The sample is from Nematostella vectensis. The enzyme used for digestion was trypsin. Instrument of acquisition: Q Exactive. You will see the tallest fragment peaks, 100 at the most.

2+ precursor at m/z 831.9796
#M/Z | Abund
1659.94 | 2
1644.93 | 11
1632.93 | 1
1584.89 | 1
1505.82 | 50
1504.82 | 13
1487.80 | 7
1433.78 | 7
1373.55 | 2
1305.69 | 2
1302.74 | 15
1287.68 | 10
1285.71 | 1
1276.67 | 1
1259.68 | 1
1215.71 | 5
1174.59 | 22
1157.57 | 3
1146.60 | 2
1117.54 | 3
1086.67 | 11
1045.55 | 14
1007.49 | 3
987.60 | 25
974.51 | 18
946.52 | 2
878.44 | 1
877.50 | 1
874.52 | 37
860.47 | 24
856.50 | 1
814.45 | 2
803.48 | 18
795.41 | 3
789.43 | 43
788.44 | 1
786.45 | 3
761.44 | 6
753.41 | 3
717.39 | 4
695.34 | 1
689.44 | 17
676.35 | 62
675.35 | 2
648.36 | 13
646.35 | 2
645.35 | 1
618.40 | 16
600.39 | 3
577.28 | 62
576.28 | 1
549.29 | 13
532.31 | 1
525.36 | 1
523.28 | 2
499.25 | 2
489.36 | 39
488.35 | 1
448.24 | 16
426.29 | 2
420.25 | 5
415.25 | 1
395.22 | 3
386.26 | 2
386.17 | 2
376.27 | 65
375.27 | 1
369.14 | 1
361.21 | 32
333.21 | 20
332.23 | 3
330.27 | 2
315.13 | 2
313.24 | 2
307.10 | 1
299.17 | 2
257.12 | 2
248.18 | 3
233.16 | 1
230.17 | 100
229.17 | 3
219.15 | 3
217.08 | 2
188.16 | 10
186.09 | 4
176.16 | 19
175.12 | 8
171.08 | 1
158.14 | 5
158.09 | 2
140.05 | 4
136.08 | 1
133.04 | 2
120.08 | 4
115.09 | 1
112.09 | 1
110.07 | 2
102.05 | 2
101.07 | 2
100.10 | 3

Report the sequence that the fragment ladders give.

For precursor m/z 831.9796 and charge 2+: neutral mass 1661.945 Da.

y series, read from the C-terminus, beginning at water plus a proton (19.018):
y1 376.27: +357.25 = K(+229.16)
y2 489.36: +113.09 = L/I
y3 618.40: +129.04 = E
y4 689.44: +71.04 = A
y5 803.48: +114.04 = N
y6 874.52: +71.04 = A
y7 987.60: +113.08 = L/I
y8 1086.67: +99.07 = V
y9 1215.71: +129.04 = E
y10 1302.74: +87.03 = S
Difference between MH+ and the last y ion: 360.21 = M with the terminal +229.16

From the N-terminus, the b series, with one proton (1.007) as its origin:
b1 361.21: +360.20 = M with the terminal +229.16
b2 448.24: +87.03 = S
b3 577.28: +129.04 = E
b4 676.35: +99.07 = V
b5 789.43: +113.08 = L/I
b6 860.47: +71.04 = A
b7 974.51: +114.04 = N
b8 1045.55: +71.04 = A
b9 1174.59: +129.04 = E
b10 1287.68: +113.09 = L/I
Last b ion to whole peptide (MH+, less water): 357.26 = K(+229.16)

Sequence matched: [TMT6plex]-MSEVIANAEIK[TMT6plex] (theoretical mass 1661.943 Da). These steps cannot tell L from I.

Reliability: 99%
Annotation:
| m/z | ion |
|---|---|
| 102.05 | imm E |
| 158.09 | int AN-CO |
| 186.09 | int AN |
| 217.08 | int SE |
| 230.17 | whole tag |
| 257.12 | int ANA |
| 299.17 | int IAN |
| 315.13 | int NAE |
| 333.21 | a1 |
| 361.21 | b1 |
| 376.27 | y1 |
| 386.17 | int ANAE |
| 420.25 | a2 |
| 448.24 | b2 |
| 489.36 | y2 |
| 549.29 | a3 |
| 577.28 | b3 |
| 600.39 | y3-H2O |
| 618.40 | y3 |
| 648.36 | a4 |
| 676.35 | b4 |
| 689.44 | y4 |
| 761.44 | a5 |
| 786.45 | y5-NH3 |
| 789.43 | b5 |
| 803.48 | y5 |
| 856.50 | y6-H2O |
| 860.47 | b6 |
| 874.52 | y6 |
| 946.52 | a7 |
| 974.51 | b7 |
| 987.60 | y7 |
| 1045.55 | b8 |
| 1086.67 | y8 |
| 1146.60 | a9 |
| 1157.57 | b9-NH3 |
| 1174.59 | b9 |
| 1215.71 | y9 |
| 1259.68 | a10 |
| 1285.71 | y10-NH3 |
| 1287.68 | b10 |
| 1302.74 | y10 |